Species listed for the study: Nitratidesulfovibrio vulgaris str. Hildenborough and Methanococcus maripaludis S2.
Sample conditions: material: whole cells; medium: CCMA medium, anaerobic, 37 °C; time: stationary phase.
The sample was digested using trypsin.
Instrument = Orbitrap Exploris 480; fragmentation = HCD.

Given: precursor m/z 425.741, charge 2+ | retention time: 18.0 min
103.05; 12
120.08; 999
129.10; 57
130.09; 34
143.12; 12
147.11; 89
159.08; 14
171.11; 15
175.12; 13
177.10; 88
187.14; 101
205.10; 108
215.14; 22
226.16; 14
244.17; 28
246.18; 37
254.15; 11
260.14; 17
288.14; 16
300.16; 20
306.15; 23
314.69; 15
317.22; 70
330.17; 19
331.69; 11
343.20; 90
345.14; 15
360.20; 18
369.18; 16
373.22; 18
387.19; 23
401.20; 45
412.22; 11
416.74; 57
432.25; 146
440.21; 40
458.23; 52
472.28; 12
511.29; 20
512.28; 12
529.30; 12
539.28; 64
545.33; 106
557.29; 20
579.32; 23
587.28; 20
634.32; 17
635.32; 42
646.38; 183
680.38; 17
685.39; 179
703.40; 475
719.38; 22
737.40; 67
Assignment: FGTIDAVK (high)
Mods: none
Theoretical neutral mass: 849.4596 Da
Bond coverage: 7 of 7
Residues the ladder does not order: none
Ions assigned: Imm-F 120.08, y1-18 129.10, y1-17 130.09, internal-AV-28 143.12, y1 147.11, internal-GT 159.08, internal-AV 171.11, a2 177.10, internal-TI-28 187.14, b2 205.10, internal-TI 215.14, y2 246.18, b3-18 288.14, internal-IDA 300.16, b3 306.15, y6-18^2+ 314.69, y3 317.22, internal-TID 330.17, y7-18^2+ 343.20, internal-GTID 387.19, internal-TIDA 401.20, parent-18^2+ 416.74, y4 432.25, y5 545.33, b6-18 587.28, y6 646.38, y7-18 685.39, y7 703.40